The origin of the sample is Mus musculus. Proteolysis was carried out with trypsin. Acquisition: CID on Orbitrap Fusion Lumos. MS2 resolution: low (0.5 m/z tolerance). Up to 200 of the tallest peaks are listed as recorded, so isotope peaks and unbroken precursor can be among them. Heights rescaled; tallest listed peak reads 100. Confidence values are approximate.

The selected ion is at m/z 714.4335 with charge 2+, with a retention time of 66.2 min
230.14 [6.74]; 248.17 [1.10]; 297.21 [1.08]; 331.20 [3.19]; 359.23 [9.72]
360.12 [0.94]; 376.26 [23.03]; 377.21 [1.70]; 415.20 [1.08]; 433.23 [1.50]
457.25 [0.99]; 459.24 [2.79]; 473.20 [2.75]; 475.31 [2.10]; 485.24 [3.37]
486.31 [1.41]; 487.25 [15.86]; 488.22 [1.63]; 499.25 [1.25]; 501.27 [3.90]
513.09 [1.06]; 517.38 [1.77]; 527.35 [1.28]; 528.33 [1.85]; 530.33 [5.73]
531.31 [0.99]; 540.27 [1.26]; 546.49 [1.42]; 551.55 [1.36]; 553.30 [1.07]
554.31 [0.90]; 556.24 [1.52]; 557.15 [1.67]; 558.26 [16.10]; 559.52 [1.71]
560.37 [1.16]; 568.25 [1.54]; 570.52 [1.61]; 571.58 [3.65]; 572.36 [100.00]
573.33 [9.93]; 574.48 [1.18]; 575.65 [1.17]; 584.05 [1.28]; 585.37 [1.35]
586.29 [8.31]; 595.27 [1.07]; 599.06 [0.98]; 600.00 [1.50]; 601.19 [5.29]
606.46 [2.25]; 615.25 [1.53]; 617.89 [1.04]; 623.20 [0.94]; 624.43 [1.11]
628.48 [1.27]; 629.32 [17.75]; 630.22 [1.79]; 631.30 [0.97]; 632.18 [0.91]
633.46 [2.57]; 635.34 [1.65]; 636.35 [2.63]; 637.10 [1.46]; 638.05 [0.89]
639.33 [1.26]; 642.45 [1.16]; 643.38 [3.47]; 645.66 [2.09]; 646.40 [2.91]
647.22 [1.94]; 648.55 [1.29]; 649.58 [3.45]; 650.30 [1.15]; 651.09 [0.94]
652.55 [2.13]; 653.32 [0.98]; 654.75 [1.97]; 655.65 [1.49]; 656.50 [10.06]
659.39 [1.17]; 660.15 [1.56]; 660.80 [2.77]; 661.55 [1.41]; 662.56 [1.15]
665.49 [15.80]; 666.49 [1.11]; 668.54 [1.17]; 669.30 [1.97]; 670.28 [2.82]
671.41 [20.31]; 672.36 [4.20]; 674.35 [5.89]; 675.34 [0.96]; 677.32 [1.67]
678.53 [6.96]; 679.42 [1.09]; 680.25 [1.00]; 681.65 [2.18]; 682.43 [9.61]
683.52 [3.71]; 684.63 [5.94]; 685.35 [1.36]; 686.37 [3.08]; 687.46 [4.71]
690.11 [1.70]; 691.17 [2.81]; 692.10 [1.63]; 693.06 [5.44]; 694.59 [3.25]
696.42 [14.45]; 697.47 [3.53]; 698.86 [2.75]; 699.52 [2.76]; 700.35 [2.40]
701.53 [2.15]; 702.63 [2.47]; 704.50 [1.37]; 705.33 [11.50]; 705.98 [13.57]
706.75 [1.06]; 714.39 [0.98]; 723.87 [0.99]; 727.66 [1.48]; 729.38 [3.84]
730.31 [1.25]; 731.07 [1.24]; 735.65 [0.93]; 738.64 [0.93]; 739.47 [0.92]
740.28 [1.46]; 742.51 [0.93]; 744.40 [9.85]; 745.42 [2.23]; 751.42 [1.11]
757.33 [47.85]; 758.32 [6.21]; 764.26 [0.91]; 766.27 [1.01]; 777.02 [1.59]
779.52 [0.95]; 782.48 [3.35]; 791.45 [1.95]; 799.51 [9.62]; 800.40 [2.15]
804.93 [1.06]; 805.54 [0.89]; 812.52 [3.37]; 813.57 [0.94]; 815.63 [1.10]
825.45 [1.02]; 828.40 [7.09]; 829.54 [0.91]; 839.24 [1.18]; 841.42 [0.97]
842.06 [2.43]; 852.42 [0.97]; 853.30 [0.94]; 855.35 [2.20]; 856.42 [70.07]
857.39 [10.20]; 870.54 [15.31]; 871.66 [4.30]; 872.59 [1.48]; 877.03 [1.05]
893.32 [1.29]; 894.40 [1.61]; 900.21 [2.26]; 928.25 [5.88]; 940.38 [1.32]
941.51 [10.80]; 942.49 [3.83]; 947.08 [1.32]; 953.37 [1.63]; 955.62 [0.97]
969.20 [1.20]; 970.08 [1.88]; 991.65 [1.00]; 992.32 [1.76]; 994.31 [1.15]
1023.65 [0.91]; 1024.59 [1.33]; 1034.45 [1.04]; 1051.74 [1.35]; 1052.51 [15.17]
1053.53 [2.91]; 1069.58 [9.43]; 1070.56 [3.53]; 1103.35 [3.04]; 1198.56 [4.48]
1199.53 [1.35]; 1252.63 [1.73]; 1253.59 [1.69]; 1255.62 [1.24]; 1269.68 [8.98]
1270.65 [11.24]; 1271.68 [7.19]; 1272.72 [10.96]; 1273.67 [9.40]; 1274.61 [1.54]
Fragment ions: 376.26 [y1]; 475.31 [y2]; 572.36 [y3]; 671.41 [y4]; 799.51 [y5]; 870.54 [y6]; 941.51 [y7]; 1069.58 [y8]; 487.25 [b2]; 558.26 [b3]; 629.32 [b4]; 757.33 [b5]; 856.42 [b6]; 1052.51 [b8]; 782.48 [y5-17]; 331.20 [a1]; 459.24 [a2]; 530.33 [a3]; 729.38 [a5]; 828.40 [a6]; 359.23 [b1 or y1-17]; 705.33 [precursor-18^2]; 377.21 [y1 iso1]; 488.22 [b2 iso1]; 573.33 [y3 iso1]; 630.22 [b4 iso1]; 672.36 [y4 iso1]; 758.32 [b5 iso1]; 800.40 [y5 iso1]; 857.39 [b6 iso1]; 871.66 [y6 iso1]; 942.49 [y7 iso1]; 1053.53 [b8 iso1]; 1070.56 [y8 iso1]
Candidate: [TMT6plex]-EQAAQVPVK[TMT6plex], almost certain
Mods: a TMT 6/10/11-plex tag on the N-terminus and a TMT 6/10/11-plex tag on K9
Calculated mass: 1426.8550 Da
Matched intensity: 53%
Cleavages seen: 8 of 8
Source protein: Protein PRRC2B (Prrc2b, Q7TPM1)
Residues: 899-907
Order not shown by the fragments: none